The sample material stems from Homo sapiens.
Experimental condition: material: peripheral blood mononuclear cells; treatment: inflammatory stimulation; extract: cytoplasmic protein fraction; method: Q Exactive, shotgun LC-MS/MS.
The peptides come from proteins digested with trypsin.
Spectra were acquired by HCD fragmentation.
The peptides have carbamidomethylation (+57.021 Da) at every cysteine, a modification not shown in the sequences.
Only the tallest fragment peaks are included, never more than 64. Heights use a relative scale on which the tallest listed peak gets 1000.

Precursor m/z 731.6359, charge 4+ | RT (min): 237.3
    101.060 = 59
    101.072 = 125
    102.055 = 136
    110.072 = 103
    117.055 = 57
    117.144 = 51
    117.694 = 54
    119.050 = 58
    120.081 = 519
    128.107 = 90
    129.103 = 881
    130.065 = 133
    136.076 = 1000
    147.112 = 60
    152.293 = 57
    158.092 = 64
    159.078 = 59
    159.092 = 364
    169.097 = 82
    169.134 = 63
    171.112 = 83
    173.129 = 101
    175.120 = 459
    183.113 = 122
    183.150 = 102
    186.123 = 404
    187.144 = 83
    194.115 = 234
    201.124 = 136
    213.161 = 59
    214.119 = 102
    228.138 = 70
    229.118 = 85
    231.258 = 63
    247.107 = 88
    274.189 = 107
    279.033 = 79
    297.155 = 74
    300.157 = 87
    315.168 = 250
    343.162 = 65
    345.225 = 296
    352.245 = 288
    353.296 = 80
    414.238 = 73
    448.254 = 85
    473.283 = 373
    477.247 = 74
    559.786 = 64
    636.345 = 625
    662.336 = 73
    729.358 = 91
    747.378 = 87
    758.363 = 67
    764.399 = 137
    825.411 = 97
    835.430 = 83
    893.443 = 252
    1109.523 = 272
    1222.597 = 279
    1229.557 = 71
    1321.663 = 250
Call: VTNVEWLLDALYGKVLTDEQYQAVR [secure, 99%]
Mods: none
Chemical formula: C133H207N33O41
Monoisotopic mass: 2922.5127 Da
Error: +0.6 ppm
Intensity explained: 64%
Organism: Homo sapiens
Neutral mass: 2922.514 Da
Residues whose order the peaks leave open: V1-T2, E5-W6, L7-L11, Y12-K14, T17-D18
Ion assignments: 136.076: Imm-Y; 636.345: y5+; 175.120: y1+; 186.123: int. GK; 473.283: y4+; 159.092: Imm-W; 345.225: y3+; 1222.597: y10+; 1109.523: y9+; 893.443: y7+; 1321.663: y11+; 315.168: b3+; 764.399: y6+; 102.055: Imm-E; 201.124: b2+; 101.072: Imm-Q; 183.113: b2-H2O+; 274.189: y2+; 214.119: int. NV; 173.129: a2+; 825.411: b7-NH3+; 729.358: b6+; 747.378: y6-NH3+; 300.157: int. LDA; 229.118: int. VE; 448.254: int. YGKV; 835.430: y14++; 171.112: int. AV; 297.155: b3-H2O+; 414.238: b4+; 343.162: int. NVE; 158.092: y1-NH3+; 213.161: int. VL